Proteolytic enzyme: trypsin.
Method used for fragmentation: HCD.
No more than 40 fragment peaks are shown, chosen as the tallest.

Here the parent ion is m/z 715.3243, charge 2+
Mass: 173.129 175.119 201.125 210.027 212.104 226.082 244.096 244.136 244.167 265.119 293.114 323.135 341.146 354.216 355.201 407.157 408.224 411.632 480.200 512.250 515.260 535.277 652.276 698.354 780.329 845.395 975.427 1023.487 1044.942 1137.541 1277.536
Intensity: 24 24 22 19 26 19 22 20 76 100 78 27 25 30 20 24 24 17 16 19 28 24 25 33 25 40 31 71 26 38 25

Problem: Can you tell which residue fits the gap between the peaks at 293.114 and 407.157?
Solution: The match is asparagine (N): gap 114.043, residue mass 114.043.

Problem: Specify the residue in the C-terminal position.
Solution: Lysine, symbol K.

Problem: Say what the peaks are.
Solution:
  212.10 int. NP
  244.17 y2
  265.12 a2
  293.11 b2
  323.14 int. ENP-H2O
  341.15 int. ENP
  354.22 y3-H2O
  355.20 y3-NH3
  407.16 b3
  512.25 y8++
  652.28 int. PNNYY
  698.35 y5
  780.33 int. PNNYYQ
  1023.49 y8
  1137.54 y9

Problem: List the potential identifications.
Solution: YENPNNYYQPK
Est. probability: 99%

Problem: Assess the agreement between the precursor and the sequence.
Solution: The theoretical value, m/z 715.3228, yields a relative error of +2.1 ppm.

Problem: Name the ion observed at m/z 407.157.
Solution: That's b3 at m/z 407.157, in other words the first 3 residues (YEN), charge 1+.

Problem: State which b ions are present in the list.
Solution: b2 and b3.